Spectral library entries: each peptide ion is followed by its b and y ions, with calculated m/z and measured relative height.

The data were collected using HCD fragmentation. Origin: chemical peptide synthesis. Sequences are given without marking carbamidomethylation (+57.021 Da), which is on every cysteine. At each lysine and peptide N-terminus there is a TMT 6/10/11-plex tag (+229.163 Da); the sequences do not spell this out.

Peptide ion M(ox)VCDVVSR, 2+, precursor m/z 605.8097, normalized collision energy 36
175.119	40	y1
262.151	7	y2
361.219	5	y3
377.206	9	b1
460.288	100	y4
476.274	4	b2
575.315	6	y5
636.305	2	b3
735.345	12	y6
751.332	25	b4
834.414	24	y7
850.400	16	b5
949.468	5	b6
1036.500	4	b7

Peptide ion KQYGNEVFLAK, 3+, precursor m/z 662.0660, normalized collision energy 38
294.218	4	b1 2+
358.247	10	b2 2+
376.276	27	y1
439.779	8	b3 2+
447.313	50	y2
468.289	8	b4 2+
525.313	25	y7 2+
560.397	31	y3
587.428	5	b1
589.832	100	b6 2+
639.366	46	b7 2+
707.465	38	y4
712.901	23	b8 2+
715.487	3	b2
769.443	6	b9 2+
804.961	2	b10 2+
806.534	9	y5
935.576	4	y6
1049.619	3	y7
1106.641	3	y8
1178.657	5	b6
1269.704	2	y9
1277.725	2	b7
1424.794	1	b8

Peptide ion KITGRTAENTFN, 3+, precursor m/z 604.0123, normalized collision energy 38
133.061	100	y1
280.129	31	y2
294.218	25	b1 2+
350.760	10	b2 2+
401.284	7	b3 2+
429.794	3	b4 2+
507.845	7	b5 2+
558.369	2	b6 2+
587.428	11	b1
593.887	6	b7 2+
658.409	36	b8 2+
700.512	3	b2
715.430	74	b9 2+
765.954	50	b10 2+
839.488	6	b11 2+
1110.517	3	y10
1223.601	2	y11

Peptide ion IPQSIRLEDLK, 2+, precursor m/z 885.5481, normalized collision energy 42
343.254	100	b1
376.276	55	y1
440.307	4	b2
489.360	68	y2
568.366	12	b3
583.858	4	b8 2+
604.387	15	y3
641.372	5	b9 2+
655.398	12	b4
714.425	17	y10 2+
733.429	10	y4
768.482	6	b5
846.513	12	y5
924.583	7	b6
1166.709	8	b8
1202.731	4	y8
1281.736	42	b9
1427.842	32	y10

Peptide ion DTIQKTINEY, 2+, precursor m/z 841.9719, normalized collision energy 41
182.081	3	y1
345.197	85	b1
446.245	100	b2
522.826	52	b5 2+
559.329	96	b3
573.350	44	b6 2+
629.892	14	b7 2+
686.914	27	b8 2+
687.387	92	b4
751.435	5	b9 2+
996.556	11	y6
1044.645	4	b5
1124.615	6	y7
1145.693	2	b6
1338.747	3	y9

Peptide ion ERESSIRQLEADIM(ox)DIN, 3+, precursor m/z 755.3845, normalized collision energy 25
133.061	44	y1
246.145	16	y2
361.172	4	y3
621.291	8	y5
729.399	16	b10 2+
764.918	8	b11 2+
822.431	52	b12 2+
878.973	16	b13 2+
952.491	24	b14 2+
953.470	12	y16 2+
1010.004	100	b15 2+
1066.546	28	b16 2+